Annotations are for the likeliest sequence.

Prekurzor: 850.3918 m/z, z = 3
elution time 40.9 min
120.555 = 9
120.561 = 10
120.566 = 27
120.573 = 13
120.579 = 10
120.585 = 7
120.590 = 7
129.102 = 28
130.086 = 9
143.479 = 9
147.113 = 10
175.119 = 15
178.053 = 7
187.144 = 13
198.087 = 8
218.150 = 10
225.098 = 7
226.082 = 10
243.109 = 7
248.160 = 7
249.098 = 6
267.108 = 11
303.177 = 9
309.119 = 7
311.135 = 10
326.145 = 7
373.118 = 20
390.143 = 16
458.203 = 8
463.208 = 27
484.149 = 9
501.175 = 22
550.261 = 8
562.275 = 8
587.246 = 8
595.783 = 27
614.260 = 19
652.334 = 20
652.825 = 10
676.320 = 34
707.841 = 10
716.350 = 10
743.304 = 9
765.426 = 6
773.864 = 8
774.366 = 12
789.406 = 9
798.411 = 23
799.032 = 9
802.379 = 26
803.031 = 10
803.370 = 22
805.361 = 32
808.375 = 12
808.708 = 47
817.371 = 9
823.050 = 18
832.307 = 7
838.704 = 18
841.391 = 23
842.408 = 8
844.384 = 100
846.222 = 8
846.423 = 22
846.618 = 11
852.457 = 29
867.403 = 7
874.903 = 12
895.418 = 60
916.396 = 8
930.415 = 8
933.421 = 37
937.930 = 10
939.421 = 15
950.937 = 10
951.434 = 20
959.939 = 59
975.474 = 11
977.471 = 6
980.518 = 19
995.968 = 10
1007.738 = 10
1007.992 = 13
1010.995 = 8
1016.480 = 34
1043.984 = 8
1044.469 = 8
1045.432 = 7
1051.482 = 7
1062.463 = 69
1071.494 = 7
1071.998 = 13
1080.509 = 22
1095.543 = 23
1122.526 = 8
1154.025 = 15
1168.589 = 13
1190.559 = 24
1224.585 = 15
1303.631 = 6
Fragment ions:
| m/z | ion |
|---|---|
| 175.119 | y1 |
| 225.098 | b2-H2O |
| 226.082 | b2-NH3 |
| 243.109 | b2 |
| 303.177 | y2 |
| 326.145 | b3-CH4SO |
| 373.118 | b3-NH3 |
| 390.143 | b3 |
| 458.203 | y7-H2O²⁺ |
| 463.208 | y3 |
| 501.175 | b4-NH3 |
| 562.275 | y4 |
| 595.783 | y9²⁺ |
| 614.260 | b5-NH3 |
| 676.320 | y5 |
| 707.841 | y11-NH3²⁺ |
| 716.350 | y11²⁺ |
| 743.304 | b6-NH3 |
| 802.379 | y12²⁺ |
| 805.361 | y6 |
| 844.384 | p-H2O³⁺ |
| 895.418 | y13²⁺ |
| 916.396 | y7-NH3 |
| 933.421 | y7 |
| 950.937 | y14-H2O²⁺ |
| 951.434 | y14-NH3²⁺ |
| 959.939 | y14²⁺ |
| 1016.480 | y15²⁺ |
| 1043.984 | b16²⁺ |
| 1045.432 | y8-NH3 |
| 1062.463 | y8 |
| 1071.998 | y16-NH3²⁺ |
| 1080.509 | y16²⁺ |
| 1154.025 | y17²⁺ |
| 1190.559 | y9 |
| 1303.631 | y10 |
Proposed peptide: QNM(ox)QLEWD(cam)QLKEQENVC(cam)QR, probability 75% or something unlisted, probability 25%

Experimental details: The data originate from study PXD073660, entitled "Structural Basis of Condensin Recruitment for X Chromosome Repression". organism=Caenorhabditis elegans. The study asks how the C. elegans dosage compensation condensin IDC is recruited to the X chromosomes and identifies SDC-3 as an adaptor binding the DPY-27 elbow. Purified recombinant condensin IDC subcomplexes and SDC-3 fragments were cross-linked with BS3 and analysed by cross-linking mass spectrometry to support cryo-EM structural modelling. The sample: treatment: BS3 cross-linking; dose: 0.5 mM BS3; extract: in-gel trypsin digest of cross-linked bands. Protein cleavage by trypsin. These spectra were measured on Orbitrap Ascend.